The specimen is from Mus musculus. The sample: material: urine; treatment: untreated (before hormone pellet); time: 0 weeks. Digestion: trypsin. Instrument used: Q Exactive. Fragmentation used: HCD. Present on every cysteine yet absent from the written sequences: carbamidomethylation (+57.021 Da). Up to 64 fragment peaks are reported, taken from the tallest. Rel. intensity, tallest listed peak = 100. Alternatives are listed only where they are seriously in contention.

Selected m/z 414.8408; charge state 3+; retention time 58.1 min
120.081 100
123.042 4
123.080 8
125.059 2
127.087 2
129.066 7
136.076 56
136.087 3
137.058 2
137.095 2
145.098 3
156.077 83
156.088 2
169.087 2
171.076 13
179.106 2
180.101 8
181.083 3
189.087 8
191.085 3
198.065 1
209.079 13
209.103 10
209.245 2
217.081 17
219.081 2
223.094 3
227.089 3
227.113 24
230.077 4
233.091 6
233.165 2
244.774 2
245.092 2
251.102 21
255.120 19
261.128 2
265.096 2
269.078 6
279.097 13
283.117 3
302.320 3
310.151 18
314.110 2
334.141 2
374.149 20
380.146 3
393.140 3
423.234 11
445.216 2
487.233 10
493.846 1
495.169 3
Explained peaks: 156.077 y1 +H, 227.113 y2 +A, 374.149 y3 +M[Oxidation], 487.233 y4 +L, 217.081 b2 +TD, 380.146 b3 +Y, 495.169 b4 +D, 209.103 y2-H2O, 310.151 y3-CH4SO, 423.234 y4-CH4SO, 189.087 a2, 191.085 internal M[Oxidation]A-CO, 219.081 internal M[Oxidation]A, 230.077 internal DN, 251.102 internal DY-CO, 261.128 internal LM[Oxidation], 279.097 internal DY, 393.140 internal YDN, 120.081 immonium F, 136.076 immonium Y
Peptide: TDYDNFLM[Oxidation]AH - 99%
Calculated monoisotopic mass: 1241.5023 Da | Share of listed intensity explained: 75% | Cleavages seen: 7 of 9 | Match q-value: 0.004 | Measured neutral mass: 1241.501 Da | Order not shown by the fragments: T1-D2, N5-F6